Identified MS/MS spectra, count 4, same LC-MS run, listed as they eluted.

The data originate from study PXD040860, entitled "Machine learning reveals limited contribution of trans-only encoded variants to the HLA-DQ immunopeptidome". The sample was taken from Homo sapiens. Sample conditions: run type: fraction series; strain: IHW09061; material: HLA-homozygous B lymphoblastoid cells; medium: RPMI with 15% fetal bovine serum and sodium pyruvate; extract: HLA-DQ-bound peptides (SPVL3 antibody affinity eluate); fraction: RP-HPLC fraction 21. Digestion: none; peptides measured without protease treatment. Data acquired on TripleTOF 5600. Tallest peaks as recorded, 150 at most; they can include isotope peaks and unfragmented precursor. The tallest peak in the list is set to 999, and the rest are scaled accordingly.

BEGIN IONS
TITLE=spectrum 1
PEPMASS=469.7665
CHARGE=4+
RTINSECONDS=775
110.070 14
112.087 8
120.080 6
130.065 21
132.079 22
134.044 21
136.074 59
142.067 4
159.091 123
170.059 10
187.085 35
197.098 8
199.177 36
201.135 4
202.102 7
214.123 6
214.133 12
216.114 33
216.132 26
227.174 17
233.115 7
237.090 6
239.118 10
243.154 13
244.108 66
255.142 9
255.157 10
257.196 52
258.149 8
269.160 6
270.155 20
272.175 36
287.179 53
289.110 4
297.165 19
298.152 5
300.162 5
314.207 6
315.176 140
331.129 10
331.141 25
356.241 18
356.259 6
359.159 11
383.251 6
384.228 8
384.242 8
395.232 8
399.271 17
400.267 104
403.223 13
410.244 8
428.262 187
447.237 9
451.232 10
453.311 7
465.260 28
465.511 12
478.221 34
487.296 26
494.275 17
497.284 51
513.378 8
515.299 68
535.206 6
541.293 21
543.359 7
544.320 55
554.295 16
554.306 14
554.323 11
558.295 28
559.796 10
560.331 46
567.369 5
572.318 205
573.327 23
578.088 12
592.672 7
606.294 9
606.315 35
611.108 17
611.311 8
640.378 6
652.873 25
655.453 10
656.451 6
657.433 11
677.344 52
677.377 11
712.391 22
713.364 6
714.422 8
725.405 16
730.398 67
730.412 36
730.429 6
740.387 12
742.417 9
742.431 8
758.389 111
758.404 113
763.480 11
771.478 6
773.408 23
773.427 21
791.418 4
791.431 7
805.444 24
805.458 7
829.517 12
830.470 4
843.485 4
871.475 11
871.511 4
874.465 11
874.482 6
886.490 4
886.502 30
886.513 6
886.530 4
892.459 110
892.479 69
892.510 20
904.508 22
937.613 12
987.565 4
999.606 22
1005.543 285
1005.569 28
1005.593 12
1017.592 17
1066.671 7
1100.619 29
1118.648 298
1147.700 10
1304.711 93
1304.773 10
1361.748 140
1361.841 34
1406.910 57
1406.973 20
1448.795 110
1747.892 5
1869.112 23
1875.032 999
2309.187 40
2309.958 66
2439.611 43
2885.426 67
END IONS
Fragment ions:
1118.648  y10+
572.318  b6+
428.262  b4+
315.176  b3+
1361.748  y12+
159.091  imm. W
758.389  b7+
1448.795  y13+
400.267  a4+
1304.711  y11+
892.479  y8+
515.299  b5+
730.398  a7+
544.320  a6+
287.179  a3+
677.344  y6+
497.284  b5-H2O+
606.315  y5+
478.221  y4+
1100.619  y10-H2O+
465.260  parent-H2O++++
1005.569  y9+
487.296  a5+
652.873  y11++
331.141  internal-SGW
805.444  y7+
573.327  b6+ M+1
297.165  b3-H2O+
494.275  y9-H2O++
554.306  b6-H2O+
403.223  y7++
214.133  b2+
465.511  parent-NH3++++
740.387  b7-H2O+
359.159  internal-KDD
874.465  y8-H2O+
871.475  b8+
112.087  imm. R-NH3
410.244  b4-H2O+
197.098  b2-NH3+
258.149  b5++
269.160  y7+++
314.207  internal-ILS
298.152  b3-NH3+
987.565  y9-H2O+
843.485  a8+
Top candidate: RGTLSGWILSKAKKDDT
Match confidence: very strong

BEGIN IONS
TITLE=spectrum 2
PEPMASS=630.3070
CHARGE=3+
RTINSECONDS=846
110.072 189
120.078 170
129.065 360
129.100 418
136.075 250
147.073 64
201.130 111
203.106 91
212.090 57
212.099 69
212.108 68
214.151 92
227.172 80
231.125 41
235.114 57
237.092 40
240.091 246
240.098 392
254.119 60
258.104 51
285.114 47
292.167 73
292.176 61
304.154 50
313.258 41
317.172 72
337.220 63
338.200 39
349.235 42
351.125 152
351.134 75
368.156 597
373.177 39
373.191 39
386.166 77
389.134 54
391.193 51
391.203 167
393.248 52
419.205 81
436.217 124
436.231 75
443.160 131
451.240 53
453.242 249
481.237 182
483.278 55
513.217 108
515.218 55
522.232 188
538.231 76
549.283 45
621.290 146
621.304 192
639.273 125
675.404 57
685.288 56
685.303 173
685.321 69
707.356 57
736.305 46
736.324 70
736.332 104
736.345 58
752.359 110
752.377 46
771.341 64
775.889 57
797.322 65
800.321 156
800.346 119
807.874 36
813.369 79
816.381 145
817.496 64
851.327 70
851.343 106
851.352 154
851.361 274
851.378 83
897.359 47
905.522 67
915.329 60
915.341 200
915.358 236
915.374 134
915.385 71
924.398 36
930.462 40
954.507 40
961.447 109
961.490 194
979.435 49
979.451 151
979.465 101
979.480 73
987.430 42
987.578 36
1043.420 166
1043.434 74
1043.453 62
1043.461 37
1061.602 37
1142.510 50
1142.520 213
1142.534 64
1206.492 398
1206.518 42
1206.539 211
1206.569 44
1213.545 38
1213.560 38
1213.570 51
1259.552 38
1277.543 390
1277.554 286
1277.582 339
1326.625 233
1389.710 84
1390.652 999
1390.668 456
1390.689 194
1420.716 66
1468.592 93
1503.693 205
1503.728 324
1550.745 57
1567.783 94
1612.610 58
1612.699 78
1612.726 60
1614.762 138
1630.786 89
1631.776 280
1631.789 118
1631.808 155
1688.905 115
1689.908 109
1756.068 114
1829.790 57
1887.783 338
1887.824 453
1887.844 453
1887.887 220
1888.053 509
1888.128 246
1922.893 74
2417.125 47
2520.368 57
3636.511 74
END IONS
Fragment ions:
1390.652  y11+
368.156  b3-H2O+
1206.492  y9+
240.098  b2-H2O+
1277.543  y10+
1503.728  y12+
1631.776  y13+
136.075  imm. Y
915.358  y7+
1326.625  y11-CH4SO+
621.304  y5-CH4SO+
522.232  y8++
481.237  b4-H2O+
685.303  y5+
120.078  imm. F
391.203  y3+
800.321  y6+
851.352  y7-CH4SO+
979.451  y8-CH4SO+
816.381  y13++
1614.762  y13-NH3+
639.273  y10++
752.359  y12++
513.217  y8-H2O++
736.332  y6-CH4SO+
1567.783  y13-CH4SO+
386.166  b3+
538.231  y4+
1043.453  y8+
258.104  b2+
304.154  y2+
1142.510  y9-CH4SO+
897.359  y7-H2O+
373.191  y3-H2O+
1259.552  y10-H2O+
1213.545  y10-CH4SO+
807.874  y13-NH3++
Top candidate: EQQILAYKDDFM(+15.99)SER
Match confidence: very strong

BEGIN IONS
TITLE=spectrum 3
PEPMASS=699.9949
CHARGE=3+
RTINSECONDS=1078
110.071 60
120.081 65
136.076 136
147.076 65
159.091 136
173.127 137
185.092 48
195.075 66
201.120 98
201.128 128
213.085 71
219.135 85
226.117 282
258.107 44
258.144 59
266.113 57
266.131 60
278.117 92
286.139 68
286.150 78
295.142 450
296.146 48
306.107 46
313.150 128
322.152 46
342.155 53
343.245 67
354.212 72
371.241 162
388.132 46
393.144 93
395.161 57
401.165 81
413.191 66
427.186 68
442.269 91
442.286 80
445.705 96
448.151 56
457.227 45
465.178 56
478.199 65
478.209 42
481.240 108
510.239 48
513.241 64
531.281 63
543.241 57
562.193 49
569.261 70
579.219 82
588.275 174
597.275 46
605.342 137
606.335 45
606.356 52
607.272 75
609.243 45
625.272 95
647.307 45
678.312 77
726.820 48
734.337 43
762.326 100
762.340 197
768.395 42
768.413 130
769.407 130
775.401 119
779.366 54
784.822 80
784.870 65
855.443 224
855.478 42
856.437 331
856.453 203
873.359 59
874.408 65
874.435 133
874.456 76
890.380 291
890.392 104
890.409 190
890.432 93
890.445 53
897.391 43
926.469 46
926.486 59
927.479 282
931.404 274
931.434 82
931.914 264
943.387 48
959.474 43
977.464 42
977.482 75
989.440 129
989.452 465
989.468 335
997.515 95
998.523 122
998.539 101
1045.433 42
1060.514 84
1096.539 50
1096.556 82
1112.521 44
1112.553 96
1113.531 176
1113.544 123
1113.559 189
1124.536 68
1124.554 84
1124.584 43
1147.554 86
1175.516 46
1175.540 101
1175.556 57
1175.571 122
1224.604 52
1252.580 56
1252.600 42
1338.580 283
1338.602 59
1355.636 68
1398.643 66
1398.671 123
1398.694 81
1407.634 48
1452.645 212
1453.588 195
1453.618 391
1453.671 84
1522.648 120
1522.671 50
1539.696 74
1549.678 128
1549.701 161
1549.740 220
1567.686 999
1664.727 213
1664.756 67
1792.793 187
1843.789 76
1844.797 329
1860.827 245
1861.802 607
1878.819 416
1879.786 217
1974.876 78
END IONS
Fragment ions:
1567.686  b13+
1861.802  b16-H2O+
989.452  b9+
1453.618  b12+
1338.580  b11+
226.117  internal-PAG
931.404  b16-H2O++
931.914  b16-H2O++ M+1
1879.786  b16+
1664.727  b14+
1792.793  b15+
588.275  b10++
159.091  imm. W
136.076  imm. Y
313.150  b6++
1549.678  b13-H2O+
890.392  b8+
1175.540  b10+
762.326  b7+
201.120  y2-H2O+
445.705  b8++
625.272  b6+
393.144  internal-YDN
1147.554  a10+
219.135  y2+
579.219  internal-WYDN
1974.876  b17-H2O+
607.272  b6-H2O+
1539.696  a13+
213.085  b2+
413.191  internal-FHQ
195.075  b2-H2O+
478.199  b5+
120.081  imm. F
531.281  y5+
110.071  imm. H
873.359  b8-NH3+
266.113  b3-H2O+
465.178  internal-WYD
342.155  internal-GHF
185.092  a2+
510.239  internal-PAGHF
597.275  a6+
647.307  internal-PAGHFH
734.337  a7+
Top candidate: DPAGHFHQVWYDNPQSIS
Match confidence: very strong

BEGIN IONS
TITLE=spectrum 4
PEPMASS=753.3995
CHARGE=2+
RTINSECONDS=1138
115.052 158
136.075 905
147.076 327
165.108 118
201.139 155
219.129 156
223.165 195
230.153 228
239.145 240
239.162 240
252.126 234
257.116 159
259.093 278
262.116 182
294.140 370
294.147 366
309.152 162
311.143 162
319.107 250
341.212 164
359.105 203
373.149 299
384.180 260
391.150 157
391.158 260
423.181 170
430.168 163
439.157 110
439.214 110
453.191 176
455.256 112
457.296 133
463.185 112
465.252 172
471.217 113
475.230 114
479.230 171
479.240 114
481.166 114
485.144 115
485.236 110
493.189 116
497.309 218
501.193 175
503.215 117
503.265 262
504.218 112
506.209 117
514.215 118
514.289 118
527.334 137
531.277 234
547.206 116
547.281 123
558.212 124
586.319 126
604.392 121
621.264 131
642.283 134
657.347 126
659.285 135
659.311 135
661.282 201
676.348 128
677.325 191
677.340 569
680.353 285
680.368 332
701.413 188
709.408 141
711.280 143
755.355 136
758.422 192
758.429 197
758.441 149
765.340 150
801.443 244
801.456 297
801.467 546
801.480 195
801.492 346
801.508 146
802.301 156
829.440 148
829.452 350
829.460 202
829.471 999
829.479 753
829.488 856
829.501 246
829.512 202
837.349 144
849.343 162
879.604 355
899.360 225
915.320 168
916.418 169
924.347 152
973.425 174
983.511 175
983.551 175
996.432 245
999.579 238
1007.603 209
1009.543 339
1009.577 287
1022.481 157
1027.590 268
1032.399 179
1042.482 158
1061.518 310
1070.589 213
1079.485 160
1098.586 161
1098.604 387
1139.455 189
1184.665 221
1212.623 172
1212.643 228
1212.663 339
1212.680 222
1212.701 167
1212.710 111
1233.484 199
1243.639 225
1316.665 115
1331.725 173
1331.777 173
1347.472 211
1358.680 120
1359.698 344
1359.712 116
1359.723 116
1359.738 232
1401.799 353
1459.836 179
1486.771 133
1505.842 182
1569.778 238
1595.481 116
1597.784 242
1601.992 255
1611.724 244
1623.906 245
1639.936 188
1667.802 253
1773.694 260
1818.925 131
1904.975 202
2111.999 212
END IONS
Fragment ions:
829.471  b8+
1098.604  b11+
294.147  y2+
1359.698  b13+
1009.543  b10-H2O+
680.368  b13++
147.076  y1+
1027.590  b10+
391.158  y3-NH3+
999.579  a10+
1212.643  b12+
1184.665  a12+
758.429  b7+
801.480  a8+
677.325  y6+
701.413  b6+
1331.725  a13+
479.230  y4+
659.311  y6-H2O+
514.289  b10++
455.256  b9-NH3++
Top candidate: AVLRFNGAPTANFQ
Match confidence: very strong